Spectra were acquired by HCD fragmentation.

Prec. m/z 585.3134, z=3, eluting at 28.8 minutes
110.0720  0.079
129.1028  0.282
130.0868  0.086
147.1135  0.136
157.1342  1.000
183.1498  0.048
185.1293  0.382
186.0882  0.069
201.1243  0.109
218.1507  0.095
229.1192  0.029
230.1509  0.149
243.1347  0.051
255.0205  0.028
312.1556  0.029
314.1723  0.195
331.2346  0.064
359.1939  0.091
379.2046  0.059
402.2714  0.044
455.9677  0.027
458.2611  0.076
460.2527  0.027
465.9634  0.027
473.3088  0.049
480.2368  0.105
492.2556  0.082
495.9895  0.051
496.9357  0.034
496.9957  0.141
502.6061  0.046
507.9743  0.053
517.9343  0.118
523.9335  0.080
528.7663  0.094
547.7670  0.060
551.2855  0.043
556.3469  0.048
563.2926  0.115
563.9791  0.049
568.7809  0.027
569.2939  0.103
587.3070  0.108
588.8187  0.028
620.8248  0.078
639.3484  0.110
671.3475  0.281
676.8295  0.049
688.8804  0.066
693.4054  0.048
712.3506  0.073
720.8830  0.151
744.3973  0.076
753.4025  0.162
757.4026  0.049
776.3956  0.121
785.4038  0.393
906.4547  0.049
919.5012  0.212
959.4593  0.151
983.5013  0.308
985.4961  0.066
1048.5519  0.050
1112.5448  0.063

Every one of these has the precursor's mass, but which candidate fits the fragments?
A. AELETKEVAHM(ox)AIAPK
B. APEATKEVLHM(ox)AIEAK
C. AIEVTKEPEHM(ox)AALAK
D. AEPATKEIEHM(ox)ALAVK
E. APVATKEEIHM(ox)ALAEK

The answer is C. b and y ions matched: 3 for A, 2 for B, 18 for C, 1 for D and 1 for E.

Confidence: very high, 99%
Fragment assignments: 110.0720 is Imm-H; 129.1028 is y1-H2O; 130.0868 is y1-NH3; 147.1135 is y1; 157.1342 is a2; 185.1293 is b2; 201.1243 is y2-NH3; 218.1507 is y2; 229.1192 is int EV; 230.1509 is int TK; 243.1347 is int IE; 314.1723 is b3; 331.2346 is y3; 359.1939 is int TKE; 379.2046 is y7++; 402.2714 is y4; 458.2611 is int EVTK; 460.2527 is y9-CH4SO++; 473.3088 is y5; 492.2556 is y9++; 547.7670 is y10-H2O++; 556.3469 is y6-CH4SO; 563.9791 is p-CH4SO+++; 620.8248 is y11++; 639.3484 is y12-CH4SO++; 671.3475 is y12++; 676.8295 is b12++; 688.8804 is y13-CH4SO++; 693.4054 is y7-CH4SO; 712.3506 is b13++; 720.8830 is y13++; 753.4025 is y14-CH4SO++; 757.4026 is y7; 776.3956 is y14-H2O++; 785.4038 is y14++; 919.5012 is y9-CH4SO; 983.5013 is y9; 1048.5519 is y10-CH4SO; 1112.5448 is y10